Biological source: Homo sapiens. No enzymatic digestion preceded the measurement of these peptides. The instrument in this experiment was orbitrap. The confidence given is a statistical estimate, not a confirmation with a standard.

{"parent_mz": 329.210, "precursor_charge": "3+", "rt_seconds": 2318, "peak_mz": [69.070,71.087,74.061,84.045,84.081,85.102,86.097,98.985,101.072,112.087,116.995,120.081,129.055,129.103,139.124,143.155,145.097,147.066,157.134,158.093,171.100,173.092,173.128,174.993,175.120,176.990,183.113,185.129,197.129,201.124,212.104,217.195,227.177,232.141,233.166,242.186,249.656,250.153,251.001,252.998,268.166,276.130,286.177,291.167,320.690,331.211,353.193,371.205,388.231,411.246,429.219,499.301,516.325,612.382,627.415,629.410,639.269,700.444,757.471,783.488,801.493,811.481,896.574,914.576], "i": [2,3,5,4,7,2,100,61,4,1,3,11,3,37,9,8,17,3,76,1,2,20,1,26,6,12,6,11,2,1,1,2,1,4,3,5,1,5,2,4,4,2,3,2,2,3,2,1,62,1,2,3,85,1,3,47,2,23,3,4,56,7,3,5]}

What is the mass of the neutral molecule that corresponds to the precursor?
The value is 984.608 Da, the product of (m/z − 1.00728) and 3.

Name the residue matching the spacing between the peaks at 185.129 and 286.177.
The observed gap, 101.048, agrees with the residue mass of threonine (T), 101.048.

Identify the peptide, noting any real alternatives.
AITAIKGVGR - 99%

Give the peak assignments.
y1 (175.120), y2 (232.141), y3 (331.211), y4 (388.231), y5 (516.325), y6 (629.410), y7 (700.444), y8 (801.493), y9 (914.576), b2 (185.129), b3 (286.177), y1-NH3 (158.093), y4-NH3 (371.205), y5-NH3 (499.301), y5-NH3 2+ (250.153), y6-NH3 (612.382), y8-H2O (783.488), y9-H2O (896.574), b3-H2O (268.166), a2 (157.134), internal TA-CO (145.097), internal TA (173.092), internal IK (242.186), immonium T (74.061), immonium K-NH3 (84.081), immonium L/I (86.097), immonium R-NH3 (112.087)

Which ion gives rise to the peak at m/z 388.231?
Identity of m/z 388.231: y4 - the last 4 residues (GVGR), charge 1+.